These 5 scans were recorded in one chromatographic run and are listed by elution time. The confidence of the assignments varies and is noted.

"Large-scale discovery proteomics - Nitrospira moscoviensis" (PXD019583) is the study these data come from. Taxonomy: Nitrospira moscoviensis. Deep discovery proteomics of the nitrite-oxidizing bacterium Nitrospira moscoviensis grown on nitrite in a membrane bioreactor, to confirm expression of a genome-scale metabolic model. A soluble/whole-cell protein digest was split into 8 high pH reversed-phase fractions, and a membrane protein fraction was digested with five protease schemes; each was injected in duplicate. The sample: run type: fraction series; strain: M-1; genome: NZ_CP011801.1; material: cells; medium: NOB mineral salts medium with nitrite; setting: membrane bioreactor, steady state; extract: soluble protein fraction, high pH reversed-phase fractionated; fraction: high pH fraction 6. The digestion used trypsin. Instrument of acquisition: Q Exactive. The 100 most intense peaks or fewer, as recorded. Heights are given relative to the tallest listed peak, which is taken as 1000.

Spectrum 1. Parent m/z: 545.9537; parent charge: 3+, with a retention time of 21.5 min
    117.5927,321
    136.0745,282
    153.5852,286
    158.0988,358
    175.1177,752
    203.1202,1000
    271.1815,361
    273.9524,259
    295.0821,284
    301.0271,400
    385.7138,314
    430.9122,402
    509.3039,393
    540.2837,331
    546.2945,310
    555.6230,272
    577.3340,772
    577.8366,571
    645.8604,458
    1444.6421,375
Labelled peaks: 203.1202 [a2]; 577.3340 [y9++]; 175.1177 [y1]; 577.8366 [y9++ M+1]; 645.8604 [y10++]; 430.9122 [y10+++]; 271.1815 [y4++]; 540.2837 [parent-NH3+++]
Peptide: MVDHHKEFAPLRR (prob. 90%)
Modifications: none; Elemental formula: C72H114N24O18S; Intensity explained: 55%; Bonds covered: 4 of 12; Protein: Enoyl-[acyl-carrier-protein] reductase [NADH] (fabI, A0A0K2G6S1); Residues the ladder does not order: M1-D3, H5-A9, P10-R12

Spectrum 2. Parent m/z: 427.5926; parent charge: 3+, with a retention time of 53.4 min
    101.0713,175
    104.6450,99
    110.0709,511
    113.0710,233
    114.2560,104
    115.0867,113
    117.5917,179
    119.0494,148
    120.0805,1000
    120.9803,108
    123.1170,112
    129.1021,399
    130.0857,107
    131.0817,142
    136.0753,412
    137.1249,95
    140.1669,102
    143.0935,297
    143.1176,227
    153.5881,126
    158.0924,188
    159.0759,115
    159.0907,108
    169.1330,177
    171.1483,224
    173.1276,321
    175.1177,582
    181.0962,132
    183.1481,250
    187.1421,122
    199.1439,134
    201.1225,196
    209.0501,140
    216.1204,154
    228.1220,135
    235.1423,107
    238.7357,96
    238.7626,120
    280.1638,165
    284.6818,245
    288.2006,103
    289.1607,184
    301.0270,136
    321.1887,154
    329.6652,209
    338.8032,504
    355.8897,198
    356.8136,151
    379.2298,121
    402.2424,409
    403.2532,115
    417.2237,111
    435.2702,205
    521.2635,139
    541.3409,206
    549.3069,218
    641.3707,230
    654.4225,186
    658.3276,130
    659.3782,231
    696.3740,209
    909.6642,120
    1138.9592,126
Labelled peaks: 175.1177 [y1]; 402.2424 [y3]; 659.3782 [y6]; 641.3707 [y6-H2O]; 158.0924 [y1-NH3]; 289.1607 [y2]; 101.0713 [a1]; 321.1887 [y6-H2O++]
Peptide: QPVVVVGTVLNR (prob. 90%)
Modifications: none; Elemental formula: C57H101N17O16; Intensity explained: 17%; Bonds covered: 4 of 11; Protein: Penicillin-binding protein activator LpoB (NITMOv2_3177, A0A0K2GF46); Residues the ladder does not order: Q1-V6, G7-V9

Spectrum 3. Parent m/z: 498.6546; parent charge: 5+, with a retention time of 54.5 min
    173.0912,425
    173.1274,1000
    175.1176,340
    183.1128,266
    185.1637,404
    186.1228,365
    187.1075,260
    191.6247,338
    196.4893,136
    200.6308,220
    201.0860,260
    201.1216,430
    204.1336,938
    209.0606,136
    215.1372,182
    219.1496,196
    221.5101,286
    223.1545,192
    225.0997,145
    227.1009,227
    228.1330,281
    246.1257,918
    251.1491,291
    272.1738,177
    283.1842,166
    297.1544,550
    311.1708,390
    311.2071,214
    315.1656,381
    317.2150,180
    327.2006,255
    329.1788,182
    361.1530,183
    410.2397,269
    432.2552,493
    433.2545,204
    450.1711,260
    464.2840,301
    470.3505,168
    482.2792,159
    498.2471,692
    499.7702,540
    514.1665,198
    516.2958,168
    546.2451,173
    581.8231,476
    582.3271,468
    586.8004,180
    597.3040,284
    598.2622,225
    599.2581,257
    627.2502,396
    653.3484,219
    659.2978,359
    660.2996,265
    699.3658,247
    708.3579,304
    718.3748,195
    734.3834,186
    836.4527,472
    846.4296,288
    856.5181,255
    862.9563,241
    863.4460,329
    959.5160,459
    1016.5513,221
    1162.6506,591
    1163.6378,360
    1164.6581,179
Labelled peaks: 204.1336 [y2]; 1162.6506 [y10]; 297.1544 [b4-H2O]; 581.8231 [y10++]; 836.4527 [y7]; 582.3271 [y10++ M+1]; 315.1656 [b4]; 186.1228 [y2-H2O]; 708.3579 [y6]; 464.2840 [y4]; 228.1330 [b3]; 410.2397 [b5-H2O]; 187.1075 [y2-NH3]; 599.2581 [b11-NH3++]; 327.2006 [int PTK]; 699.3658 [int PTKKED]; 514.1665 [int DNM[Oxidation]H]; 361.1530 [int SIC[Carbamidomethyl]]; 317.2150 [y3]
Peptide: AGVSIC[Carbamidomethyl]IDNM[Oxidation]HIPTKKEDFIGK (prob. 90%)
Modifications: carbamidomethylation on C6 and oxidation on M10; Elemental formula: C108H177N29O34S2; Intensity explained: 32%; Bonds covered: 8 of 21; Protein: DNA-directed RNA polymerase subunit beta' (rpoC, A0A0K2G9J9); Residues the ladder does not order: A1-V3, I5-I12, P13-K15, E17-D18, G21-K22

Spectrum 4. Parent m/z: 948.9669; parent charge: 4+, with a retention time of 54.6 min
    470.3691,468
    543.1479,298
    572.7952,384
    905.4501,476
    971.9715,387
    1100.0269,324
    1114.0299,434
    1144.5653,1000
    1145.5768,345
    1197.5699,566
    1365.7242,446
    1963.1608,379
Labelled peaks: 1144.5653 [y12]; 1197.5699 [b25++]; 905.4501 [y9]; 971.9715 [b20++]; 572.7952 [y12++]; 1145.5768 [y12 M+1]
Peptide: DRSHAAGGM[Oxidation]TPPAALTPSHAPSVPAPSAPAAGSAAMNINK (prob. 60%)

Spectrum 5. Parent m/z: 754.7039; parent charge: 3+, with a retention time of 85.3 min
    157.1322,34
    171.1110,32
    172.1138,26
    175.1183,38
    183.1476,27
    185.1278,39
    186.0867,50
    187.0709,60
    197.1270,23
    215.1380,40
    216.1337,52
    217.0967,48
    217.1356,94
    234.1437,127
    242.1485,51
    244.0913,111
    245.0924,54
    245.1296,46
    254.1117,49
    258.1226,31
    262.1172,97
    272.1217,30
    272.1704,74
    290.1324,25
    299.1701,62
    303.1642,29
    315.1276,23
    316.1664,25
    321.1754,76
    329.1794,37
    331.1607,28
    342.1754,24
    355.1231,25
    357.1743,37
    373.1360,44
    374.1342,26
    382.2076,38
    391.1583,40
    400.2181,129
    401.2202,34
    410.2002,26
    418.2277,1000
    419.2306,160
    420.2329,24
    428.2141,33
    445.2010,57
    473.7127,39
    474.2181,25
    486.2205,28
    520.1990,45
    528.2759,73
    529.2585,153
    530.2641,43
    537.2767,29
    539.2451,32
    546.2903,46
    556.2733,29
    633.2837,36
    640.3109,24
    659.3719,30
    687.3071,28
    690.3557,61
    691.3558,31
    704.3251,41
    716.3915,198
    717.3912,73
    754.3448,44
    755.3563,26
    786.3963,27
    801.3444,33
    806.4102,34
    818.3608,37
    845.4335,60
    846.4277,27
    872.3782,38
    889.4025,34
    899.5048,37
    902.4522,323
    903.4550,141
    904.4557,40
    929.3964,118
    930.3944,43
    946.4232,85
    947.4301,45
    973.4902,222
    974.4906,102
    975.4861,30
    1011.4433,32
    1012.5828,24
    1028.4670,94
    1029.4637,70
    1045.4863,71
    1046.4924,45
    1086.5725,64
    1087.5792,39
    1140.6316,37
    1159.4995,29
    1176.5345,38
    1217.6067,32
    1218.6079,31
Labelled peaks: 418.2277 [y4]; 902.4522 [y9]; 973.4902 [y10]; 716.3915 [y7]; 419.2306 [y4 M+1]; 529.2585 [y5-NH3]; 903.4550 [y9 M+1]; 400.2181 [y4-H2O]; 234.1437 [y2]; 929.3964 [b9-NH3]; 244.0913 [int NE]; 974.4906 [y10 M+1]; 262.1172 [b2]; 217.1356 [int ML-CO]; 1028.4670 [b10-NH3]; 946.4232 [b9]; 321.1754 [y3]; 717.3912 [y7 M+1]; 528.2759 [y5-H2O]; 1045.4863 [b10]; 1029.4637 [b10-NH3 M+1]; 1086.5725 [y11]; 299.1701 [int LAN]; 187.0709 [int GE]; 845.4335 [y8]; 216.1337 [y2-H2O]; 242.1485 [int LQ]; 186.0867 [int AN]; 254.1117 [int PSS-H2O]; 546.2903 [y5]; 245.1296 [int ML]; 1046.4924 [b10 M+1]; 520.1990 [b4]; 947.4301 [b9 M+1]; 373.1360 [int NEE]; 530.2641 [y5-NH3 M+1]; 930.3944 [b9-NH3 M+1]; 704.3251 [b6]; 391.1583 [b3]; 904.4557 [y9 M+2]; 1087.5792 [y11 M+1]; 185.1278 [int LA]; 1176.5345 [b11]; 872.3782 [b8-NH3]; 818.3608 [b7]; 357.1743 [int GEGL]; 633.2837 [b5]; 889.4025 [b8]; 157.1322 [int LA-CO]; 401.2202 [int GVML]; 806.4102 [y17-H2O++]; 801.3444 [b7-NH3]; 428.2141 [int ELAN]; 1217.6067 [y12]; 171.1110 [int GL]; 1218.6079 [y12 M+1]; 975.4861 [y10 M+2]; 659.3719 [y6]; 272.1217 [int PSS]; 303.1642 [y3-H2O]; 1159.4995 [b11-NH3]; 486.2205 [int NEEL]; 374.1342 [b3-NH3]; 316.1664 [int MLA]; 355.1231 [int NEE-H2O]; 420.2329 [y4 M+2]; 342.1754 [int NAGV]; 315.1276 [int AGEG]
Peptide: FNEELANAGVMLAGEGLQPSSK (prob. 98%)
Modifications: none; Elemental formula: C97H156N26O34S; Intensity explained: 83%; Bonds covered: 19 of 21; Protein: YCII-related domain-containing protein (NITMOv2_0432, A0A0K2G7D6); Residues the ladder does not order: F1-N2, S21-K22